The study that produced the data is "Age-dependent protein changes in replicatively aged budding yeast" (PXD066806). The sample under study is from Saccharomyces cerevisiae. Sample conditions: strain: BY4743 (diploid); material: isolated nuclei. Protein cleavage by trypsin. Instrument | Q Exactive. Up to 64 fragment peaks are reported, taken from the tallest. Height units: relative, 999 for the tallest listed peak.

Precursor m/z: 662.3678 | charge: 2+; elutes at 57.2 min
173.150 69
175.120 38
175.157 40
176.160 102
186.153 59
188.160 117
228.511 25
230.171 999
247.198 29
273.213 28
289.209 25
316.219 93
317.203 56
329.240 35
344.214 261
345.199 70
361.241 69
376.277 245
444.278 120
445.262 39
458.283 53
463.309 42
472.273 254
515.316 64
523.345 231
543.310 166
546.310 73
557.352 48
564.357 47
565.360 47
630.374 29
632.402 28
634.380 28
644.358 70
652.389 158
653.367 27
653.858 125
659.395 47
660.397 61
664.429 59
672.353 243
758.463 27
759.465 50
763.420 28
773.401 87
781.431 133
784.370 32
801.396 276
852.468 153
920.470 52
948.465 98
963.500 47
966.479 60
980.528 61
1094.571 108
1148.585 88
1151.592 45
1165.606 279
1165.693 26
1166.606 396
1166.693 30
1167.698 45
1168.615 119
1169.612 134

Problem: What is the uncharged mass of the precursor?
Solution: M = (m/z − 1.00728) × 2 = 1322.721 Da.

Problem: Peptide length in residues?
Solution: The peptide is 7 residues long.

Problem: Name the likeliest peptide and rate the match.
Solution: (+229.16)-NQAEEFK(+229.16) - 0.99

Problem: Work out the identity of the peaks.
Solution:
230.17	tag ion
801.40	b5
344.21	b1
472.27	b2
376.28	y1
672.35	b4
523.35	y2
543.31	b3
652.39	y3
852.47	y5
781.43	y4
653.86	p-NH3^2+
444.28	a2
948.47	b6
316.22	a1
773.40	a5
644.36	a4
515.32	a3
980.53	y6
920.47	a6
963.50	y6-NH3
784.37	b5-NH3
634.38	y3-H2O
763.42	y4-H2O
653.37	p-H2O^2+

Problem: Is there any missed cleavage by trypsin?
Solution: No.

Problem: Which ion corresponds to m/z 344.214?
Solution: The peak at m/z 344.214 is b1: the first residue (N), charge 1+.